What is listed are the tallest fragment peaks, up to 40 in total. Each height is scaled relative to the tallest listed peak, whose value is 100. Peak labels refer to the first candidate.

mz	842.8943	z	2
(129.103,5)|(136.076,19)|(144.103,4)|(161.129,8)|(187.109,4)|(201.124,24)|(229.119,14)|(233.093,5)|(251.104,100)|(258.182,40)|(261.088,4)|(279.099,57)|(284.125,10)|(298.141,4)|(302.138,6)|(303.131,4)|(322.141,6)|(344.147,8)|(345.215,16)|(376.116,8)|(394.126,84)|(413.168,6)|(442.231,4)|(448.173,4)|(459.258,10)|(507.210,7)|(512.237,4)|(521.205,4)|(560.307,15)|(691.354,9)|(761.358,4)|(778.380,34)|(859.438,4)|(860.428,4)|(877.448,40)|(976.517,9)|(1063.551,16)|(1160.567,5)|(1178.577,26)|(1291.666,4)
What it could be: unidentified

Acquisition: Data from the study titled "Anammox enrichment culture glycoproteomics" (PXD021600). Species in the dataset: Candidatus Kuenenia stuttgartensis and Candidatus Brocadia sapporoensis. Recorded for this sample: material: enrichment culture biomass. For digestion, trypsin was used. Mass spectrometer: Q Exactive. Fragmentation method: HCD.